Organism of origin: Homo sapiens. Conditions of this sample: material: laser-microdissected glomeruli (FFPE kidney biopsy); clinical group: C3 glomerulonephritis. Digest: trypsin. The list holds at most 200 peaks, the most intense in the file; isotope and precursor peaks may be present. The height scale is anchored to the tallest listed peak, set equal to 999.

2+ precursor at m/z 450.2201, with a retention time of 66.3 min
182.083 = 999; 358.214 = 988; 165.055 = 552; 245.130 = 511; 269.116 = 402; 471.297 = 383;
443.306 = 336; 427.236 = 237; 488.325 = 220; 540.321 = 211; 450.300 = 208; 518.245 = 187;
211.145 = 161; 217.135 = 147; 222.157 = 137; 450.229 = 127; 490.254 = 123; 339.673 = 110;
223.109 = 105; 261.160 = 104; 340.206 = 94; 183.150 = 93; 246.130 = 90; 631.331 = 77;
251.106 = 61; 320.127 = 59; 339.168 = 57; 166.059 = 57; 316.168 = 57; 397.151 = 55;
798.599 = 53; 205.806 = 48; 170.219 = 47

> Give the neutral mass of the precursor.
It comes to 898.426 Da, via (m/z − 1.00728) × 2.

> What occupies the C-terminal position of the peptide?
Tyrosine, i.e. Y.

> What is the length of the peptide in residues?
It has 7 residues.

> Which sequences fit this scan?
LPFIC[Carbamidomethyl]SY
Match confidence: firm

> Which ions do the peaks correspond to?
182.083,y1
269.116,y2
211.145,b2
358.214,b3
471.297,b4
631.331,b5
251.106,y2-H2O
340.206,b3-H2O
183.150,a2
443.306,a4
217.135,internal-PF-CO
245.130,internal-PF
261.160,internal-FI
518.245,internal-PFIC[Carbamidomethyl]

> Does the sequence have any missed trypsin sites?
No.